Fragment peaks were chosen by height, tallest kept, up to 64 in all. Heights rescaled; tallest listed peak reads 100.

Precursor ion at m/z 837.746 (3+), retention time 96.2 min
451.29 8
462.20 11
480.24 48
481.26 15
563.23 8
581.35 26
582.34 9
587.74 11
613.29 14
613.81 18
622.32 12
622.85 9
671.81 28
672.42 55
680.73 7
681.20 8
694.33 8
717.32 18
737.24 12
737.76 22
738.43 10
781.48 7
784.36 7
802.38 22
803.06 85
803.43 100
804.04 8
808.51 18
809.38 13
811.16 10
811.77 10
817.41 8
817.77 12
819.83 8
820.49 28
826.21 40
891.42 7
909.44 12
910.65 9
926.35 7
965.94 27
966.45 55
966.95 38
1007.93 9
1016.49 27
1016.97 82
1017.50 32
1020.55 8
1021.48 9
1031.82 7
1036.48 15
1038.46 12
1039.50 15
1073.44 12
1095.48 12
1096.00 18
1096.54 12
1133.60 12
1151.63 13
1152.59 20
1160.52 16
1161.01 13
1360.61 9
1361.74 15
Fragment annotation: 462.20 = y_4-18, 480.24 = y_4, 481.26 = y_4 iso1, 563.23 = y_5-18, 581.35 = y_5, 582.34 = y_5 iso1, 671.81 = b_9-18(2+), 681.20 = b_9(2+), 694.33 = y_6, 737.76 = b_10(2+), 784.36 = y_14-18(2+), 808.51 = y_7, 891.42 = y_8-18, 909.44 = y_8 or b_13(2+), 926.35 = b_5, 966.45 = b_14(2+), 1016.97 = b_15(2+), 1020.55 = y_9-18, 1038.46 = y_9, 1073.44 = b_6, 1096.00 = b_17(2+), 1151.63 = y_10, 1360.61 = b_9
Ranking:
1) (tmtpro)-M(ox)TEEDFTSVLETNLTGTFR, fairly high
Mods: a TMTpro tag on the N-terminus and oxidation on M1
Matched intensity: 35%
Bonds covered: 9 of 18
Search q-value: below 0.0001
Neutral mass: 2510.216 Da

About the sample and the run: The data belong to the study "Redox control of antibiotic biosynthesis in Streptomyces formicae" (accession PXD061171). The sample was prepared from Streptomyces formicae. Recorded for this sample: material: whole-cell biomass; medium: SFM agar; time: 5 days growth. The protein sample was treated with trypsin for digestion. Measured on Orbitrap Eclipse (CID). The fragment scans are low resolution (about ±0.5 m/z).